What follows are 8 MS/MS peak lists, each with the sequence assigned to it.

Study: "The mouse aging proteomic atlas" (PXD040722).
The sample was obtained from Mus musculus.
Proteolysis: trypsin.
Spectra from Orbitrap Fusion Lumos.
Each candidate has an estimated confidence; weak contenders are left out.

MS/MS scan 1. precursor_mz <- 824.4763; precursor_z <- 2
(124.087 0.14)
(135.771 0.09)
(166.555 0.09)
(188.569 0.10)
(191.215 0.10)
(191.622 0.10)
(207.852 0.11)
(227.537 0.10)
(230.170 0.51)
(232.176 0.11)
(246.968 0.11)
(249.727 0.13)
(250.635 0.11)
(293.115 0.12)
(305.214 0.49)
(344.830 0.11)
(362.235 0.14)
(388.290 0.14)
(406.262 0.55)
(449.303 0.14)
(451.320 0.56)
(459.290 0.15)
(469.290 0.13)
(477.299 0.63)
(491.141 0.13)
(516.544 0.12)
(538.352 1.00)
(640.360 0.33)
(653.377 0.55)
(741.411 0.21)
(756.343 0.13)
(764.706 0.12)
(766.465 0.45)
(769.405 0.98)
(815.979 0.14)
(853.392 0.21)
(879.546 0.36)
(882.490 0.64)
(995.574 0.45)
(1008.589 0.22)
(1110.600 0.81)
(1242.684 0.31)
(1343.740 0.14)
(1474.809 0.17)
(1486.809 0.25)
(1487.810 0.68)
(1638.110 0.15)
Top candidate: [+304.2071]-TAYELLDSK[+304.2071] (secure)
Calculated monoisotopic mass: 1646.9376 Da
Mass error: +0.3 ppm
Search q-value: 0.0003
Order taken from the database: none
What each peak is:
* 293.115 = int(YE)
* 305.214 = whole tag
* 406.262 = b1
* 449.303 = a2
* 451.320 = y1
* 459.290 = b2-18
* 477.299 = b2
* 538.352 = y2
* 640.360 = b3
* 653.377 = y3
* 741.411 = a4
* 766.465 = y4
* 769.405 = b4
* 879.546 = y5
* 882.490 = b5
* 995.574 = b6
* 1008.589 = y6
* 1110.600 = b7
* 1242.684 = y8

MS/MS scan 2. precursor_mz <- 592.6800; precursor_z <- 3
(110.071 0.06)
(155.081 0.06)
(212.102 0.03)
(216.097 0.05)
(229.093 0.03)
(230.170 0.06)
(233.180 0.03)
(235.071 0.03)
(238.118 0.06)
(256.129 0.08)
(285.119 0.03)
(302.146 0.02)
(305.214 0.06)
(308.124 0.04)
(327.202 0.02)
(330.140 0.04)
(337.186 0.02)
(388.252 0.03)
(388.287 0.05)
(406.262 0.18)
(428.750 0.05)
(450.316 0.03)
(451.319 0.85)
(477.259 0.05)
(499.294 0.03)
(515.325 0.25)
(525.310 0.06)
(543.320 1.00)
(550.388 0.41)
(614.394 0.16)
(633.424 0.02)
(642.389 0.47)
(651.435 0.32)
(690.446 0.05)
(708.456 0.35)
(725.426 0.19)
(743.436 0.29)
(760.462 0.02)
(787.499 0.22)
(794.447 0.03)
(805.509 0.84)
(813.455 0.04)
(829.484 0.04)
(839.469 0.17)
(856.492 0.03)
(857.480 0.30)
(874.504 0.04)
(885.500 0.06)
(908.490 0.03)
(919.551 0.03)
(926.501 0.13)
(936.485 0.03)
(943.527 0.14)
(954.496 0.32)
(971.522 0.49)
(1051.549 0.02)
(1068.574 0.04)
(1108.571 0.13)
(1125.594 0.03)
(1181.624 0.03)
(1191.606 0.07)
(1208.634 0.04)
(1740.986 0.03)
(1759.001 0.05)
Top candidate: [+304.2071]-THVTNNPGTVK[+304.2071] (secure)
Calculated monoisotopic mass: 1775.0187 Da
Mass error: -0.3 ppm
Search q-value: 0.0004
Order taken from the database: none
What each peak is:
* 110.071 = immonium H
* 155.081 = int(PG)
* 212.102 = int(NP)
* 216.097 = int(TN)
* 229.093 = int(NN)
* 238.118 = int(PGT-18)
* 256.129 = int(PGT)
* 305.214 = whole tag
* 330.140 = int(TNN)
* 406.262 = b1
* 451.319 = y1
* 477.259 = b6-18^2
* 515.325 = a2
* 525.310 = b2-18
* 543.320 = b2
* 550.388 = y2
* 614.394 = a3
* 633.424 = y3-18
* 642.389 = b3
* 651.435 = y3
* 690.446 = y4-18
* 708.456 = y4
* 725.426 = b4-18
* 743.436 = b4
* 787.499 = y5-18
* 805.509 = y5
* 829.484 = a5
* 839.469 = b5-18
* 857.480 = b5
* 919.551 = y6
* 943.527 = a6
* 954.496 = b6-17
* 971.522 = b6
* 1051.549 = b7-17
* 1068.574 = b7
* 1108.571 = b8-17
* 1125.594 = b8
* 1208.634 = b9-18

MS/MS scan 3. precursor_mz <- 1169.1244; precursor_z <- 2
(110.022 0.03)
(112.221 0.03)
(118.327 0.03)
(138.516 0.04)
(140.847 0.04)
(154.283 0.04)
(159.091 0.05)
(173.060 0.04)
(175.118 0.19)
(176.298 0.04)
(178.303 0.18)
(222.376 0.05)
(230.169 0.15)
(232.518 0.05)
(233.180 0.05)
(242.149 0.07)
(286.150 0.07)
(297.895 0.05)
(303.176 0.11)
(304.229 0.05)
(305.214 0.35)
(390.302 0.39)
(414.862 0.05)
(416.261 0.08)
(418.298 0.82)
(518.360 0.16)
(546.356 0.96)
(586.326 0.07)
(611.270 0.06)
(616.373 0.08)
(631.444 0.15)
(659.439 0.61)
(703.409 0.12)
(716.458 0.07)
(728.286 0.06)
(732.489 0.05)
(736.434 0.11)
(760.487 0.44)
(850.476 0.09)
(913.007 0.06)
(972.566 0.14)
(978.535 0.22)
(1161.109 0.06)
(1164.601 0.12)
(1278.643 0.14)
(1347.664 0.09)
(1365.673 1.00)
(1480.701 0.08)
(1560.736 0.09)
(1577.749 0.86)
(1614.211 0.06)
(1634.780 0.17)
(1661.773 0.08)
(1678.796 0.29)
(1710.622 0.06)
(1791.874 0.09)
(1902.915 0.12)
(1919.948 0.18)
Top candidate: [+304.2071]-LQITPDSNGEQFSSLIQR (secure)
Calculated monoisotopic mass: 2336.2297 Da
Mass error: +2.0 ppm
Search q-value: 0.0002
Order taken from the database: G9-E10, S14-L15
What each peak is:
* 175.118 = y1
* 242.149 = int(QI)
* 286.150 = y2-17
* 303.176 = y2
* 305.214 = whole tag
* 390.302 = a1
* 416.261 = y3
* 418.298 = b1
* 518.360 = a2
* 546.356 = b2
* 616.373 = y5
* 631.444 = a3
* 659.439 = b3
* 703.409 = y6
* 732.489 = a4
* 760.487 = b4
* 850.476 = y7
* 972.566 = b6
* 978.535 = y8
* 1164.601 = y10
* 1278.643 = y11
* 1347.664 = y12-18
* 1365.673 = y12
* 1480.701 = y13
* 1560.736 = y14-17
* 1577.749 = y14
* 1661.773 = y15-17
* 1678.796 = y15
* 1791.874 = y16
* 1902.915 = y17-17
* 1919.948 = y17

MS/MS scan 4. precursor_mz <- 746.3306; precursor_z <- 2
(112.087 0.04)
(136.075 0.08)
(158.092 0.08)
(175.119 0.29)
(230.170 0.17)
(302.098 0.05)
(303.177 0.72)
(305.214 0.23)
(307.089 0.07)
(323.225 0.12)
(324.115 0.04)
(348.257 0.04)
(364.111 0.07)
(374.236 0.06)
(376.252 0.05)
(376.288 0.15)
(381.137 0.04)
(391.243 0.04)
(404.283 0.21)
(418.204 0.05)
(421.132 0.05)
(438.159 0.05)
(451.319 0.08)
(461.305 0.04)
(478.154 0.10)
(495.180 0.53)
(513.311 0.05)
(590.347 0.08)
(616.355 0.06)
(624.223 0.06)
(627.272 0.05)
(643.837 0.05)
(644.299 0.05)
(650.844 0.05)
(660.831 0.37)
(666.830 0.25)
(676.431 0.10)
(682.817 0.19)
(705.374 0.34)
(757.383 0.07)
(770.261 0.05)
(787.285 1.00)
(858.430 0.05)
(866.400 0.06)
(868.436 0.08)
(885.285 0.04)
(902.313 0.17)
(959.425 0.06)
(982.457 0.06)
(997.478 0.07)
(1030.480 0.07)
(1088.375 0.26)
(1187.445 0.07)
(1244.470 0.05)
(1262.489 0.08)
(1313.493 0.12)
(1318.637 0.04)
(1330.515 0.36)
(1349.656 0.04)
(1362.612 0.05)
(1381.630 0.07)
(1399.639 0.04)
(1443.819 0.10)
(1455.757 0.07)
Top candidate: [+304.2071]-VGEDYEGGGC[+45.9877]R (probable)
What each peak is:
* 112.087 = immonium R-17
* 136.075 = immonium Y
* 158.092 = y1-17
* 175.119 = y1
* 302.098 = int(GED)
* 305.214 = whole tag
* 307.089 = y2-17
* 324.115 = y2
* 364.111 = y3-17
* 376.288 = a1
* 381.137 = y3
* 404.283 = b1
* 421.132 = y4-17
* 438.159 = y4
* 461.305 = b2
* 478.154 = y5-17
* 495.180 = y5
* 590.347 = b3
* 624.223 = y6
* 705.374 = b4
* 770.261 = y7-17
* 787.285 = y7
* 868.436 = b5
* 885.285 = y8-17
* 902.313 = y8
* 997.478 = b6
* 1088.375 = y10

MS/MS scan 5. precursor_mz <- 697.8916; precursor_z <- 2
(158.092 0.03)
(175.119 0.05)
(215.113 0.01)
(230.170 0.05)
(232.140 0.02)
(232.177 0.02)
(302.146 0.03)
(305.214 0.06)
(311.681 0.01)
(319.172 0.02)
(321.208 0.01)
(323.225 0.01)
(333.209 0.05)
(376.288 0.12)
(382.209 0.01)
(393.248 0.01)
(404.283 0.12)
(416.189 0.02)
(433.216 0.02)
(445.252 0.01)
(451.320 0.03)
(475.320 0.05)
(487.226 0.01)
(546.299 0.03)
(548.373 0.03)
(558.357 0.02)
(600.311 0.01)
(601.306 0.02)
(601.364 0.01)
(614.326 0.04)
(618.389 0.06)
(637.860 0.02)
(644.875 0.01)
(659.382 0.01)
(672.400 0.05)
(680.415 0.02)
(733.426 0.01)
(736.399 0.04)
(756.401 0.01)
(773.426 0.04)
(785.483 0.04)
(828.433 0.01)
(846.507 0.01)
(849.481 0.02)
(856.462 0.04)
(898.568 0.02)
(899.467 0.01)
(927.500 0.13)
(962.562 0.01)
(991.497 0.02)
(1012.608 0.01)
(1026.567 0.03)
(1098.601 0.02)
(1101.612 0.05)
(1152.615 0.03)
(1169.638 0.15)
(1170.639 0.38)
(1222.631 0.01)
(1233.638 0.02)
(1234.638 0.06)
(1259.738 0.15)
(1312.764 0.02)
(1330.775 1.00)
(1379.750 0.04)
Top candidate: [+304.2071]-VAM[+15.9949]NILNSGR (secure)
Calculated monoisotopic mass: 1393.7672 Da
Mass error: +1.0 ppm
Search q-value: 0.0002
Order taken from the database: none
What each peak is:
* 158.092 = y1-17
* 175.119 = y1
* 215.113 = y2-17
* 232.140 = y2
* 302.146 = y3-17
* 305.214 = whole tag
* 319.172 = y3
* 376.288 = a1
* 404.283 = b1
* 416.189 = y4-17
* 433.216 = y4
* 475.320 = b2
* 546.299 = y5
* 558.357 = b3-64
* 659.382 = y6
* 672.400 = b4-64
* 736.399 = b4
* 756.401 = y7-17
* 773.426 = y7
* 785.483 = b5-64
* 849.481 = b5
* 856.462 = y8-64
* 898.568 = b6-64
* 927.500 = y9-64
* 962.562 = b6
* 991.497 = y9
* 1012.608 = b7-64

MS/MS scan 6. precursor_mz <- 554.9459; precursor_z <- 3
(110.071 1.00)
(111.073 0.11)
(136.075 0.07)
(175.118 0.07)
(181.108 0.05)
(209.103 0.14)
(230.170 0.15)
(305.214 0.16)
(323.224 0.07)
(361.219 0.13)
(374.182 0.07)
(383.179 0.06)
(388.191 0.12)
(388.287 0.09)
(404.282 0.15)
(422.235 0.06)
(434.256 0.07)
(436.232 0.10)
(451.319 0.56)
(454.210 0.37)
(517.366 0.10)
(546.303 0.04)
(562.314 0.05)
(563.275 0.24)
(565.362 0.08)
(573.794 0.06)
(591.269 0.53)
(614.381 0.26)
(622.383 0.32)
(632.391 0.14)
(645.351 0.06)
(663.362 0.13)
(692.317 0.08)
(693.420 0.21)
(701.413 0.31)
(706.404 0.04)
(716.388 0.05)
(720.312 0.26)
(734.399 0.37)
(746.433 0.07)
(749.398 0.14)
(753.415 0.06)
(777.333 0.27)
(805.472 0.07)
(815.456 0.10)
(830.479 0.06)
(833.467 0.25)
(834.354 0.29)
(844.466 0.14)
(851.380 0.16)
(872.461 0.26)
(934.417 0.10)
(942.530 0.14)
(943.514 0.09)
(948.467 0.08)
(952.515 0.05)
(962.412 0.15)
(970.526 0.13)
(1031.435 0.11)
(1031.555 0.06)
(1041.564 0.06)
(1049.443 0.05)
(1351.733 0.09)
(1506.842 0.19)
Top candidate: [+304.2071]-C[+45.9877]HEGGQSYK[+304.2071] (probable)
What each peak is:
* 110.071 = immonium H
* 111.073 = immonium H+i
* 136.075 = immonium Y
* 305.214 = whole tag
* 451.319 = y1
* 454.210 = b1
* 563.275 = a2
* 591.269 = b2
* 614.381 = y2
* 692.317 = a3
* 701.413 = y3
* 720.312 = b3
* 777.333 = b4
* 834.354 = b5
* 934.417 = a6
* 943.514 = y6
* 962.412 = b6
* 1031.435 = b7-18
* 1049.443 = b7

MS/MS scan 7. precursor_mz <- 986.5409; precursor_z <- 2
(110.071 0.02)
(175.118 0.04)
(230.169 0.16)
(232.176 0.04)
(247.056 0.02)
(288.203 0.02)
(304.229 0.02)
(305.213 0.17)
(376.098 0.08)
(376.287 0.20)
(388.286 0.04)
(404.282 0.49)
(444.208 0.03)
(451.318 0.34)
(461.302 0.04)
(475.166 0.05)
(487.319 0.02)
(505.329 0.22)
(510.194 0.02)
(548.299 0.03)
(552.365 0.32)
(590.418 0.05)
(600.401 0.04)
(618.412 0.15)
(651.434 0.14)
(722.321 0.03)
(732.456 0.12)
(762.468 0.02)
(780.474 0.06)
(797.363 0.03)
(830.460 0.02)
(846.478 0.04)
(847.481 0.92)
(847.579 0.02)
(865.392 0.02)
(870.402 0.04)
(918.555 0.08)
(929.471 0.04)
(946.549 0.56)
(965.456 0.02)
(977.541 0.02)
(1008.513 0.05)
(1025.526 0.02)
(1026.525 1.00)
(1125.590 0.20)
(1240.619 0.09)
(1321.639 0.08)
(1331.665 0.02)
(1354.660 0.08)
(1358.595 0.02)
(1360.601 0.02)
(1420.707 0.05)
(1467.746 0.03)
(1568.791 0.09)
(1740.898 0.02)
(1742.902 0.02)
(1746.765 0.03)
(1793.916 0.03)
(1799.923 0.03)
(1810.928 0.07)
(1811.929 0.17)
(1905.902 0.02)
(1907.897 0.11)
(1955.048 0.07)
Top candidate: [+304.2071]-VTLNDVPC[+45.9877]EVTK[+304.2071] (probable)
What each peak is:
* 247.056 = int(PC[+45.9877])
* 305.213 = whole tag
* 376.098 = int(PC[+45.9877]E)
* 376.287 = a1
* 404.282 = b1
* 444.208 = int(TLND)
* 451.318 = y1
* 475.166 = int(VPC[+45.9877]E)
* 487.319 = b2-18
* 505.329 = b2
* 552.365 = y2
* 590.418 = a3
* 600.401 = b3-18
* 618.412 = b3
* 651.434 = y3
* 732.456 = b4
* 762.468 = y4-18
* 780.474 = y4
* 830.460 = b5-17
* 847.481 = b5
* 918.555 = a6
* 929.471 = y5
* 946.549 = b6
* 977.541 = p-18^2
* 1008.513 = y6-18
* 1026.525 = y6
* 1125.590 = y7
* 1240.619 = y8
* 1321.639 = b9
* 1354.660 = y9
* 1420.707 = b10
* 1467.746 = y10
* 1568.791 = y11

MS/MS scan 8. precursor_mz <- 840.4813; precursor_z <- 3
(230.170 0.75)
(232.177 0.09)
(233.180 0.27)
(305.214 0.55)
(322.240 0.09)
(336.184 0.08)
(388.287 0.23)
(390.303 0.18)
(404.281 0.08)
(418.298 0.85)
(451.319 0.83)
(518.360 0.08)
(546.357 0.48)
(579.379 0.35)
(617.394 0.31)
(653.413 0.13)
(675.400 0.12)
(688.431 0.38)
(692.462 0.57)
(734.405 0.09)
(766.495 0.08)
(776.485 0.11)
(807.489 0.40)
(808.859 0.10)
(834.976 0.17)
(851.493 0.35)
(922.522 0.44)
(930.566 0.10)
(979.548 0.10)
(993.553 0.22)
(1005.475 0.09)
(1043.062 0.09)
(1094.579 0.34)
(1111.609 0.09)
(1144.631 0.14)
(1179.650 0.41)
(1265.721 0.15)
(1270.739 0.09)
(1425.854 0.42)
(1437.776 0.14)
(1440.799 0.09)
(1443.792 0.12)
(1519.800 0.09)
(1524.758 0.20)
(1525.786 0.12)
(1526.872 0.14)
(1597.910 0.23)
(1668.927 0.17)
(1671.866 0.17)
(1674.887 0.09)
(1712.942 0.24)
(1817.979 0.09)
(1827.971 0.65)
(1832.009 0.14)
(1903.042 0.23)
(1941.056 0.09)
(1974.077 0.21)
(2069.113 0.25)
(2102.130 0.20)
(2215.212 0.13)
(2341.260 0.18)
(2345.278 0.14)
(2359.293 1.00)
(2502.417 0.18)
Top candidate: [+304.2071]-LQAAYAGDK[+304.2071]ADDIQK[+304.2071] (secure)
Calculated monoisotopic mass: 2518.4213 Da
Mass error: +0.3 ppm
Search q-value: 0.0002
Order taken from the database: none
What each peak is:
* 305.214 = whole tag
* 390.303 = a1
* 418.298 = b1
* 451.319 = y1
* 518.360 = a2
* 546.357 = b2
* 579.379 = y2
* 617.394 = b3
* 688.431 = b4
* 692.462 = y3
* 807.489 = y4
* 834.976 = y10^2
* 851.493 = b5
* 922.522 = b6
* 979.548 = b7
* 993.553 = y6
* 1043.062 = y14-17^2
* 1094.579 = b8
* 1425.854 = y7
* 1526.872 = b9
* 1597.910 = b10
* 1668.927 = y10
* 1712.942 = b11
* 1827.971 = b12
* 1832.009 = y11
* 1903.042 = y12
* 1941.056 = b13
* 1974.077 = y13
* 2069.113 = b14
* 2102.130 = y14